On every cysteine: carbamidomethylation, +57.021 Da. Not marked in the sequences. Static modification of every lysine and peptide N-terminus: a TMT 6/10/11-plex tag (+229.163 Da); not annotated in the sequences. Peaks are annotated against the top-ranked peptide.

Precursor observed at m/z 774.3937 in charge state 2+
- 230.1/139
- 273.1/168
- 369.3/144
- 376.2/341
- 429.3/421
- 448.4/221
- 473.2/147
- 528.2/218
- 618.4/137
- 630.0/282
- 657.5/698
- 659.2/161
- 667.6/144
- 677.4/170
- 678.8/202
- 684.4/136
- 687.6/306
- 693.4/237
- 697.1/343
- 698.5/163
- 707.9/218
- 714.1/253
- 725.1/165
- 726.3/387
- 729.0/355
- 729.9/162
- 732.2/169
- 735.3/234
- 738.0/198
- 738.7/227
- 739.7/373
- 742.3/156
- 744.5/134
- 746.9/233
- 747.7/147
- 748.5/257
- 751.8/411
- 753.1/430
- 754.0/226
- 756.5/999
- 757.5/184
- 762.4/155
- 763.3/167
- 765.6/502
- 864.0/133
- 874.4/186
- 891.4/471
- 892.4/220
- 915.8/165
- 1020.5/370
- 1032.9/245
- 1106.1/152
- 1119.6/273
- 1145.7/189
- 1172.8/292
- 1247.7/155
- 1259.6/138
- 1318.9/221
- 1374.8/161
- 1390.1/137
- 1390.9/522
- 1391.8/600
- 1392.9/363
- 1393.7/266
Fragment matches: 429.3 (b2) | 528.2 (b3) | 657.5 (b4) | 744.5 (b5) | 765.6 (precursor-H2O++) | 874.4 (y7-NH3) | 891.4 (y7) | 892.4 (y7 isotope) | 1020.5 (y8) | 1119.6 (y9) | 1145.7 (b8) | 1247.7 (y10) | 1259.6 (b9)
Best match: AQVESCQLNNR
Assignment confidence: 99%
PTMs: only the fixed ones; Molecular formula: C59[13C]4H107N20[15N]O22S; Error: +0.2 ppm; Cleavages seen: 7 of 10; Source protein: Outer kinetochore KNL1 complex subunit KNL1 (KNL1, Q8NG31); Protein's organism: Homo sapiens; Observed mass: 1546.773 Da; Order not shown by the fragments: C6-L8, N10-R11

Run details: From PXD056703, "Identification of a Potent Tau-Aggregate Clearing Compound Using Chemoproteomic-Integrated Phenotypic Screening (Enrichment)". The biological source of the sample is Homo sapiens. Chemoproteomic target identification for a tau-aggregate clearing compound: SH-SY5Y cells were treated with photoaffinity/alkyne probe compounds with or without excess competitor compound, and probe-labelled proteins were enriched and quantified by TMT multiplexing. The study aims to find the protein targets (e.g. ER thioredoxin-domain proteins) that mediate tau aggregate clearance. Sample conditions: strain: SH-SY5Y; material: cell lysate; extract: streptavidin enrichment of probe-labelled proteins. Protease for the digest: trypsin. Tandem mass spectra were obtained on Orbitrap Fusion Lumos by means of CID fragmentation. The fragment scans are low resolution (about ±0.5 m/z).